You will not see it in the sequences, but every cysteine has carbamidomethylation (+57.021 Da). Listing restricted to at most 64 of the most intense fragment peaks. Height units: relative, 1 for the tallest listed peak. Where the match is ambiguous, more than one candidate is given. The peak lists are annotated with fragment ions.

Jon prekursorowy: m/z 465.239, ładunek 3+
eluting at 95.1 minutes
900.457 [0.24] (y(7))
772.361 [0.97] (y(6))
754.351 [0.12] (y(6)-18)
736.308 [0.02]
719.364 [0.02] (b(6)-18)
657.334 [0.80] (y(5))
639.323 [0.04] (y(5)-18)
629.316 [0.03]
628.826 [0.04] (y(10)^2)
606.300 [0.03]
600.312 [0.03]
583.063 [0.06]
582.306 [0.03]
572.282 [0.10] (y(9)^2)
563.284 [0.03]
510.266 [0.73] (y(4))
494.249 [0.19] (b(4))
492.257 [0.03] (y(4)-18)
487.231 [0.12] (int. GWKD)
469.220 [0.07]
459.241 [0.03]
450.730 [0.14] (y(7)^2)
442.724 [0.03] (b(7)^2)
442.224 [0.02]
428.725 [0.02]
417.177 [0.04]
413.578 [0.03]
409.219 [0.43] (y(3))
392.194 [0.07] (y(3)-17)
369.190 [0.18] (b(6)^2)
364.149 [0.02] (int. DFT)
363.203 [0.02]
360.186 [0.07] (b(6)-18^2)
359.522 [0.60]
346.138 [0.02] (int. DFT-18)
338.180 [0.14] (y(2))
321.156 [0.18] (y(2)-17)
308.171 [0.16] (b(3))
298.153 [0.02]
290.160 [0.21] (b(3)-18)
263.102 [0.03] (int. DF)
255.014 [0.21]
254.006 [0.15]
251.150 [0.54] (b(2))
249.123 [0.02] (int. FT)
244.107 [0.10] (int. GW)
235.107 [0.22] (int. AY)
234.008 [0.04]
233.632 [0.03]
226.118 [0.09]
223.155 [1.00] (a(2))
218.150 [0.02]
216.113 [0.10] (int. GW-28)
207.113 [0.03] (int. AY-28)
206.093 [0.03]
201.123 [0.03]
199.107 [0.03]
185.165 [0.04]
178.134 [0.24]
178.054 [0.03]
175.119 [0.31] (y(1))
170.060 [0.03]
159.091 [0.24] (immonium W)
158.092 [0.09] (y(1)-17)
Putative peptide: HIGWKDFTAYR
Confidence in the match: almost certain, 99%
Mods: none | Intensity explained: 79% | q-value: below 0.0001 | Source protein: Thrombospondin-1 (Thbs1, P35441) | Position in protein: 1099-1109 | Organism: Mus musculus | Observed mass: 1392.695 Da | Order taken from the database: none

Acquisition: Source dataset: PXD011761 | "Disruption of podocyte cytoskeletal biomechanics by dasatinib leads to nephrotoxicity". The sample was obtained from Mus musculus. The peptides result from digestion with trypsin. Measurements were performed with Q Exactive as the instrument.